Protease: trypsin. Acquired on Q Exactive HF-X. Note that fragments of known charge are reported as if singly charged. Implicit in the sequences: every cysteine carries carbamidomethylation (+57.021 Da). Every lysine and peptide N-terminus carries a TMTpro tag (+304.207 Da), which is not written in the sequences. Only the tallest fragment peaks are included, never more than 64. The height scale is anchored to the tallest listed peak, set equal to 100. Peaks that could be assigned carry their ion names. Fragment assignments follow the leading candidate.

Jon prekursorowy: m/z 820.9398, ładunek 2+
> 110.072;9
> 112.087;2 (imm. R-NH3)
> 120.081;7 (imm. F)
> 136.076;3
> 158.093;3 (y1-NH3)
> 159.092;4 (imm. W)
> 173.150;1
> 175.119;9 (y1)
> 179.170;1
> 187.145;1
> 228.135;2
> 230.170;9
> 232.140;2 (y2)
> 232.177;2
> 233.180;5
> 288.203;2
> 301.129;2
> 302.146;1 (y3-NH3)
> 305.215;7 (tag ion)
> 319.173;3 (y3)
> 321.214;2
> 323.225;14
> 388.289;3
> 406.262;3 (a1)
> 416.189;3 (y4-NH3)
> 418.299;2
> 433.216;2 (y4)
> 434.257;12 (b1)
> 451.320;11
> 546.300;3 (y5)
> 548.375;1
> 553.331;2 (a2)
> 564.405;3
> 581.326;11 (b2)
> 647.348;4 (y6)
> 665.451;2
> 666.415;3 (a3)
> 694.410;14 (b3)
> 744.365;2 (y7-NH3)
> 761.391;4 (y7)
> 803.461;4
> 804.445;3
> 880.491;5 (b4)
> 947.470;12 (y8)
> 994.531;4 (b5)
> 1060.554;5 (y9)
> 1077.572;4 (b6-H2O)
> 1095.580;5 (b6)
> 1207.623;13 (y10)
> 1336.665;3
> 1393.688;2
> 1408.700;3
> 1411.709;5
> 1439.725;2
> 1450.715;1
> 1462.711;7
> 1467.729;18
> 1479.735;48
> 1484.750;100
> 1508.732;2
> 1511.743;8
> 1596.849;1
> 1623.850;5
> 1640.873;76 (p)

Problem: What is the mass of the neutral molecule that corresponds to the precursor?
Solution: 1639.865 Da. Working: subtract the proton mass 1.00728 from the m/z, then multiply by 2.

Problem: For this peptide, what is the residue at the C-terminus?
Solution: It is arginine (R).

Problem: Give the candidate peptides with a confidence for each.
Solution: EFIWNTLNSGR [0.99]